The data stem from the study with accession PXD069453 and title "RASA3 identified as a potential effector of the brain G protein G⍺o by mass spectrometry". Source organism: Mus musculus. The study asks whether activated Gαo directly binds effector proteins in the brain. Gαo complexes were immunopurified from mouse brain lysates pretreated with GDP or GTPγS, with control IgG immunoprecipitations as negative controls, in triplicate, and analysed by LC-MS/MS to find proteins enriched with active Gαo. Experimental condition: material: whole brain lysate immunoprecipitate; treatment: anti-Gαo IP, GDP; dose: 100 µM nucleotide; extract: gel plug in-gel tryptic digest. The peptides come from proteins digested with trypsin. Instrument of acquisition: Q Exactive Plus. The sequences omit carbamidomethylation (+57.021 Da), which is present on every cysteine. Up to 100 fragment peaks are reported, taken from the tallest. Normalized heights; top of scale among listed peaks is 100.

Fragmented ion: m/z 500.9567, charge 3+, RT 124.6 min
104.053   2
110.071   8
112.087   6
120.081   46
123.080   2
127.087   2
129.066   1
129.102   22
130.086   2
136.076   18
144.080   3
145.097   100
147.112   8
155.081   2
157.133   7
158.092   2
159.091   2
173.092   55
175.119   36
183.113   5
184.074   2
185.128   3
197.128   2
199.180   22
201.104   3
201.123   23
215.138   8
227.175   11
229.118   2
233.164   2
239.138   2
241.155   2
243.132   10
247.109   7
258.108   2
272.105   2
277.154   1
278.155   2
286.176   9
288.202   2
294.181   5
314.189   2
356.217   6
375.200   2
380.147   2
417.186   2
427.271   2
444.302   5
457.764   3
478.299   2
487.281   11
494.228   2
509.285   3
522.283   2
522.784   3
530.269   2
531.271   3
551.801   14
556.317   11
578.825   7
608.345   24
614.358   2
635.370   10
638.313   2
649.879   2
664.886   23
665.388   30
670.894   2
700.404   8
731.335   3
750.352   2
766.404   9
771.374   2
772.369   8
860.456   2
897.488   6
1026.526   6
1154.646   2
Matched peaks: 175.119 y1+ +R | 288.202 y2+ +L | 608.345 y11++ | 664.886 y12++ +L | 700.404 y13++ +A | 173.092 b2+ +TA | 286.176 b3+ +L | 158.092 y1-NH3+ | 155.081 b2-H2O+ | 145.097 a2+ | 112.087 immonium R-NH3 | 665.388 y12++ M+1
Rank 1: TALARKEAAVN(+0.98)SLR [0.50] / another sequence or form [0.50]
Observed mass: 1499.848 Da